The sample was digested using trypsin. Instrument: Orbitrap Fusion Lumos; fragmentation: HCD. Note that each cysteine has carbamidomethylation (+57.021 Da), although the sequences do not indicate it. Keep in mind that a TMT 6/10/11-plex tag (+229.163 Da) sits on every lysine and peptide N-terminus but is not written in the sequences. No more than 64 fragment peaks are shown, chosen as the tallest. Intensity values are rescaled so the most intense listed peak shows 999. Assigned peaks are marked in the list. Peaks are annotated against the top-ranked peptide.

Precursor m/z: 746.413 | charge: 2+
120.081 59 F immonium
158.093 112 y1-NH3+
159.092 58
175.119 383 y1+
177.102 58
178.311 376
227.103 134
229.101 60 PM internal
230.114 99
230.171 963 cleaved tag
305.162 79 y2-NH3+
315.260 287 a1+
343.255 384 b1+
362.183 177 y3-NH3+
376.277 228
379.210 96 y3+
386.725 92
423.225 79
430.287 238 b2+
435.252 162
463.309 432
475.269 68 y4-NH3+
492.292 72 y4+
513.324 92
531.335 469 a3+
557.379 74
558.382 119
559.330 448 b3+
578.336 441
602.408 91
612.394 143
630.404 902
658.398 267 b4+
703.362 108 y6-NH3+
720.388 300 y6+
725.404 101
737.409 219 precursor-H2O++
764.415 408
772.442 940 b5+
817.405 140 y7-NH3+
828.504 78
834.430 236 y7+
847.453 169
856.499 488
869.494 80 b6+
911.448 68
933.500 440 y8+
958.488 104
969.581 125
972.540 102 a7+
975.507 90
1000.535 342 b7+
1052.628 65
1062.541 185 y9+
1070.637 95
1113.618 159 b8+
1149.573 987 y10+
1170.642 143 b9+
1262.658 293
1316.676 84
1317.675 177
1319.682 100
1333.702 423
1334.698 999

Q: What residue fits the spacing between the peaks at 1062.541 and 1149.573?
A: The peaks are 87.032 apart, matching serine (S) with residue mass 87.032.

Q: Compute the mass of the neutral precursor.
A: 1490.811 Da, obtained as 2 × (m/z − 1.00728).

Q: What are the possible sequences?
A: LSEVNPMLGFR (0.99)
Likely co-fragmented peptide: SLTVPELTQQM(+15.99)WDSK (3+), giving y1+ 376.28, y2+ 463.31, y3+ 578.34, b4+ 630.40, y4+ 764.42, b6+ 856.50, y5+ 911.45, b7+ 969.58, b8+ 1070.64